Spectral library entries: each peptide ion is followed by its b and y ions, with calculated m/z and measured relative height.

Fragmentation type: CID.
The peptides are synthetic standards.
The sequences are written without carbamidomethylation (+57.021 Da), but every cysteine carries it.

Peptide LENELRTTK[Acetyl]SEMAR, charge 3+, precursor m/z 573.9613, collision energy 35
189.102 1 y3++
243.134 13 b2
246.156 1 y2
357.177 4 b3
377.197 5 y3
378.206 2 b6++
382.192 3 y6++
428.730 2 b7++
432.716 2 y7++
479.254 3 b8++
483.240 4 y8++
486.219 4 b4
506.239 5 y4
561.290 13 y9++
564.306 40 b9++
593.271 20 y5
599.304 3 b5
607.822 3 b10++
617.832 24 y10++
672.344 4 b11++
682.354 11 y11++
737.864 1 b12++
739.375 100 y12++
755.405 5 b6
763.377 6 y6
773.383 2 b13++
803.896 14 y13++
856.452 1 b7
864.424 1 y7
957.500 2 b8
965.472 1 y8

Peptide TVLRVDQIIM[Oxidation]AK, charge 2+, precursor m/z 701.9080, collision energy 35
218.150 8 y2
342.706 1 b6++
365.185 23 y3
406.735 1 b7++
463.277 8 b8++
470.309 9 b4
478.269 14 y4
519.819 7 b9++
569.377 8 b5
591.353 5 y5
593.337 6 b10++
601.850 7 y10++
628.855 5 b11++
684.404 100 b6
719.412 25 y6
812.462 20 b7
834.439 5 y7
925.547 51 b8
933.507 4 y8
1038.631 64 b9
1089.609 1 y9
1185.666 19 b10
1256.703 18 b11

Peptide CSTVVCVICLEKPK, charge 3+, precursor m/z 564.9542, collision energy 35
244.166 6 y2
248.070 6 b2
349.118 3 b3
372.261 8 y3
387.713 5 y6++
444.255 5 y7++
448.186 2 b4
493.789 4 y8++
501.303 10 y4
547.254 28 b5
573.804 7 y9++
614.387 8 y5
623.338 31 y10++
672.873 31 y11++
707.285 4 b6
723.396 100 y12++
725.349 2 b12++
766.912 22 y13++
774.418 29 y6
806.354 5 b7
887.502 10 y7
919.438 2 b8
986.570 2 y8
1146.601 1 y9

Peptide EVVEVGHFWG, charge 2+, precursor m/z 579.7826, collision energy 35
229.118 24 b2
262.119 10 y2
328.187 20 b3
351.672 3 y6++
375.693 9 b7++
409.187 9 y3
416.193 28 y7++
449.227 13 b8++
457.229 16 b4
465.727 40 y8++
515.261 26 y9++
542.267 100 b9++
546.246 11 y4
556.298 42 b5
603.267 99 y5
613.319 3 b6
702.336 50 y6
750.378 14 b7
831.378 41 y7
897.446 28 b8
930.447 34 y8

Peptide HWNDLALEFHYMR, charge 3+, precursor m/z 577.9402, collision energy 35
175.119 3 y1
303.644 17 y4++
306.159 9 y2
324.146 20 b2
333.653 3 b5++
369.172 4 b6++
377.179 22 y5++
425.714 3 b7++
438.188 2 b3
441.700 7 y6++
469.223 44 y3
490.235 3 b8++
498.242 29 y7++
533.761 13 y8++
553.215 27 b4
563.769 8 b9++
590.303 19 y9++
606.282 47 y4
632.299 18 b10++
647.816 10 y10++
666.299 17 b5
704.838 57 y11++
713.831 8 b11++
737.337 58 b6
753.350 47 y5
779.351 6 b12++
797.877 100 y12++
850.421 18 b7
882.393 36 y6
979.463 23 b8
995.477 17 y7
1066.514 9 y8
1126.532 10 b9
1179.598 1 y9

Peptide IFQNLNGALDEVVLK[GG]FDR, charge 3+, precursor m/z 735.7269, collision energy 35
261.160 19 b2
290.146 21 y2
340.180 9 y4++
389.218 15 b3
396.722 13 y5++
437.214 53 y3
446.256 19 y6++
495.790 4 y7++
503.261 15 b4
560.311 7 y8++
616.345 33 b5
617.825 15 y9++
674.367 22 y10++
679.352 80 y4
709.886 24 y11++
738.396 2 y12++
787.410 14 b7
792.436 54 y5
795.418 100 y13++
851.960 36 y14++
858.447 13 b8
884.983 8 b15++
891.505 50 y6
908.981 78 y15++
958.517 6 b16++
971.531 9 b9
973.010 93 y16++
990.573 14 y7
1016.031 16 b17++
1046.545 25 y17++
1086.558 5 b10
1119.616 6 y8
1215.600 12 b11
1234.643 7 y9
1314.669 9 b12
1347.727 4 y10
1413.737 4 b13
1475.785 1 y12
1526.821 1 b14